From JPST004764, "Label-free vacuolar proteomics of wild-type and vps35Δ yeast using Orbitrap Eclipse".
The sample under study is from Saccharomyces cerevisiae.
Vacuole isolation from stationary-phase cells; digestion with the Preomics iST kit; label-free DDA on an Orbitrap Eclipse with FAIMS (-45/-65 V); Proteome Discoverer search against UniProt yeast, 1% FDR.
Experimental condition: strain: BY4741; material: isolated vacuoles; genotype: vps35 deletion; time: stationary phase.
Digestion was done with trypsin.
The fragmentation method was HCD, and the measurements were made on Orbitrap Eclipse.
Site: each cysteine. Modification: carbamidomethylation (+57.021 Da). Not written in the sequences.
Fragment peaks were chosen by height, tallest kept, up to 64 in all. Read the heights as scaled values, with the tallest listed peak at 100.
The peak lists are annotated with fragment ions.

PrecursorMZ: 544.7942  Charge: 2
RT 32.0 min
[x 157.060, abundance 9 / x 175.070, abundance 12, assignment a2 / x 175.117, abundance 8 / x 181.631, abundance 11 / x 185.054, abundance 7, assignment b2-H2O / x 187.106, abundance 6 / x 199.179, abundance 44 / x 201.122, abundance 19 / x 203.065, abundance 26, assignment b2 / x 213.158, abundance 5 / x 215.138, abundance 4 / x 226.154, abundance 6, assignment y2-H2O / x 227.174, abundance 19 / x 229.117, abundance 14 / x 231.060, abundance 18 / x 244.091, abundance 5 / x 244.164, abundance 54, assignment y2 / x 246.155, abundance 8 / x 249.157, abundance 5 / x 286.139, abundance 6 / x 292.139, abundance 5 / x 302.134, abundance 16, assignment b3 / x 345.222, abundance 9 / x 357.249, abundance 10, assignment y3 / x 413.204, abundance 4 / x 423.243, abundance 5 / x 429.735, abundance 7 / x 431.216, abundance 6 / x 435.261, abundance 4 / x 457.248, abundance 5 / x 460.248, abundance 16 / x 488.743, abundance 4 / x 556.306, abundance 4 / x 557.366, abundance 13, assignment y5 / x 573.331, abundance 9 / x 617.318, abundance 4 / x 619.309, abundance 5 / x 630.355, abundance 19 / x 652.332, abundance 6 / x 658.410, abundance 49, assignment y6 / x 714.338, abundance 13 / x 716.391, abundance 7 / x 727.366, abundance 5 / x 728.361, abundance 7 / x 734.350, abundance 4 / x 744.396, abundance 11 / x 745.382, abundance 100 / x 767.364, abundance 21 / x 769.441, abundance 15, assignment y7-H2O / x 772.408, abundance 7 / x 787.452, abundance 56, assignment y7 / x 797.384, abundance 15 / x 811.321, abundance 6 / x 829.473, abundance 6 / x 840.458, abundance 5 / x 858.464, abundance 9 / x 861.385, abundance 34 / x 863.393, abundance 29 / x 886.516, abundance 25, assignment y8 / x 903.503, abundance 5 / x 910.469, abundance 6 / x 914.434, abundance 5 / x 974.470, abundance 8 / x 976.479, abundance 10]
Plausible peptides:
- SDVETSLLPK, firm, 99%
Chemical formula: C47H81N11O18
Theoretical neutral mass: 1087.5761 Da
Explained intensity: 32%
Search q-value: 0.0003
From protein: ISWI chromatin-remodeling complex ATPase ISW1 (ISW1, P38144)
Location: 415-424
Taxon: Saccharomyces cerevisiae
Order taken from the database: S1-D2, S6-L7, P9-K10